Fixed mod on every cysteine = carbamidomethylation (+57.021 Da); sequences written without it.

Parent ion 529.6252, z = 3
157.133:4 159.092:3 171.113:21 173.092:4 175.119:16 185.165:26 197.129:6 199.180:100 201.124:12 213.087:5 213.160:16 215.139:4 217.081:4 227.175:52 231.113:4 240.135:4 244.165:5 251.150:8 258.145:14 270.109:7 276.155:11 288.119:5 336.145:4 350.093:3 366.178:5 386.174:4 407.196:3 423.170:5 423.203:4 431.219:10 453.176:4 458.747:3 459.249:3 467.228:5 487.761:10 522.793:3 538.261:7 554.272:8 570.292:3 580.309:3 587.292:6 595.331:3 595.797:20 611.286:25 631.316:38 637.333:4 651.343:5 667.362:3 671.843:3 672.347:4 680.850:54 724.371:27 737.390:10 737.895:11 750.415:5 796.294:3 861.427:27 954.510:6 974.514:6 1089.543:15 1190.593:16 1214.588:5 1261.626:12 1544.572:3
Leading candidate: ILVATDIHLGFMEK
Confidence: 0.99
Could also be: none
Elemental formula: C73H119N17O20S
Theoretical neutral mass: 1585.8538 Da
Share of listed intensity explained: 78%
Bonds covered: 11 of 13
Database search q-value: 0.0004
Protein match: Double-strand break repair protein MRE11 (MRE11, P49959)
Location: 15-28
Protein's organism: Homo sapiens
Peak annotations: a2 (199.180); y12^2+ (680.850); b2 (227.175); y11^2+ (631.316); y7 (861.427); y6 (724.371); internal-LV-28 (185.165); y5 (611.286); internal-VA (171.113); y10^2+ (595.797); y10 (1190.593); internal-LV (213.160); y9 (1089.543); y2-18 (258.145); y11 (1261.626); y2 (276.155); y13^2+ isotope (737.895); y8^2+ (487.761); y7^2+ (431.219); y13^2+ (737.390); internal-IH (251.150); internal-ATD-18 (270.109); y8 (974.514); internal-ATD (288.119); internal-DIH (366.178); internal-TDIH (467.228); internal-TD (217.081); internal-AT (173.092); y12-18^2+ isotope (672.347); y12-18^2+ (671.843); y3 (407.196)

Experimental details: The biological material was derived from Homo sapiens. Digestion protease: trypsin. Acquisition instrument: Orbitrap Exploris 480. Note that fragments of known charge are reported as if singly charged.